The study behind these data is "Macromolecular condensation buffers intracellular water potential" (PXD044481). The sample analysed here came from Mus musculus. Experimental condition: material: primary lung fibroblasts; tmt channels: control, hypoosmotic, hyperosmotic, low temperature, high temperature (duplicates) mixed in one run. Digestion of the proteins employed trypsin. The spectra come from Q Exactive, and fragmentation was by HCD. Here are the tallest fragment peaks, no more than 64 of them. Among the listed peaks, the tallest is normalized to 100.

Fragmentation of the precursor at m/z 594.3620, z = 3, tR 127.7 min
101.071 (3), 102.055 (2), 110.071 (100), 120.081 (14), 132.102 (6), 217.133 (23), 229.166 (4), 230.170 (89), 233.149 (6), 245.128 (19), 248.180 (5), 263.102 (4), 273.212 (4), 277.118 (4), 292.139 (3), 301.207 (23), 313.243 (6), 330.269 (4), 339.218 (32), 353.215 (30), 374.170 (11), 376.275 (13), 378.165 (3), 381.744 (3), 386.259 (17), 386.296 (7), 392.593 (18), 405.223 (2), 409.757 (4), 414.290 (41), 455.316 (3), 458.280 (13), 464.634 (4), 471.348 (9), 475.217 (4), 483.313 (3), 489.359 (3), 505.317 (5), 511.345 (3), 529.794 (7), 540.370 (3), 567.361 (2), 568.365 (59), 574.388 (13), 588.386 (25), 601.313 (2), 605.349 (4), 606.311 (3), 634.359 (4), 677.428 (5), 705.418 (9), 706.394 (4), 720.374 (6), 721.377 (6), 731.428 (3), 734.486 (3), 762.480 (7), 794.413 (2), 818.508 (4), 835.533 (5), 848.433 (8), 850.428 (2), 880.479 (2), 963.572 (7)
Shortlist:
1) (+229.16)-ALPGHLK(+229.16)PFETL - 99%
Formula: C79[13C]8H139N17[15N]2O20 | Calculated monoisotopic mass: 1780.0653 Da | Mass error: -0.6 ppm | Intensity explained: 72% | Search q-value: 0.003 | Observed mass: 1780.064 Da | Order taken from the database: P8-E10
Interpreted peaks:
110.071	imm(H)
230.170	whole tag
568.365	b4
414.290	b2
353.215	b5^2
588.386	b7^2
217.133	PF-CO internal
301.207	b1
245.128	PF internal
120.081	imm(F)
374.170	PFE internal
705.418	b5
471.348	LK(+229.16) internal
762.480	PGHLK(+229.16) internal
386.296	a2
963.572	y6
132.102	y1
233.149	y2
677.428	a5
273.212	a1
818.508	b6
475.217	PFET internal
409.757	b6^2
277.118	FE internal
606.311	y5
731.428	K(+229.16)PFE internal
455.316	K(+229.16)P internal
540.370	a4
292.139	PGH internal
378.165	FET internal
511.345	b3
405.223	LPGH internal
102.055	imm(E)